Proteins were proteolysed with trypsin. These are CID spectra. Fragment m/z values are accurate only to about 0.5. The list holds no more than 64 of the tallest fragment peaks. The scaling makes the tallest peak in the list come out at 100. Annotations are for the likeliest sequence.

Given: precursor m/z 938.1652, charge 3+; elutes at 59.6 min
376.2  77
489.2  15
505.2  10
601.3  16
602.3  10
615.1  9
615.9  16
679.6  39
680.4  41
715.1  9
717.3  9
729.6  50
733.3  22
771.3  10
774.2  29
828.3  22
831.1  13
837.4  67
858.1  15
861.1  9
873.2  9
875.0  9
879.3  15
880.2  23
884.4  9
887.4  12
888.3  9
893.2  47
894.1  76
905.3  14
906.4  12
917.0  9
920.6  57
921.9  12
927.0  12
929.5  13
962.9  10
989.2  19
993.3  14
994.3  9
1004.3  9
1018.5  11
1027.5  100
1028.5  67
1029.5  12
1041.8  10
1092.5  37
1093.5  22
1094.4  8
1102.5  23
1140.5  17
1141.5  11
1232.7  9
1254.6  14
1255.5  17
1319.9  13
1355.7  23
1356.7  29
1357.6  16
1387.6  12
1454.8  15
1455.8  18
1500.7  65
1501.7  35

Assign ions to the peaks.
601.3  y5
1027.5  y9
1140.5  y10
1254.6  y11
1355.7  y12
1454.8  y13
861.1  y15^2
489.2  b2
733.3  b4
993.3  b6
1092.5  b7
679.6  b9^2
729.6  b10^2
837.4  b12^2
893.2  b13^2
1041.8  b16^2
1319.9  b21^2
884.4  b13-H2O^2
994.3  b6+i
1028.5  y9+i
1093.5  b7+i
1141.5  y10+i

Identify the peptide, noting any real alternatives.
[+229.1629]-MQEDFLVHEVTNLPVTEALIER
Estimated confidence: 99%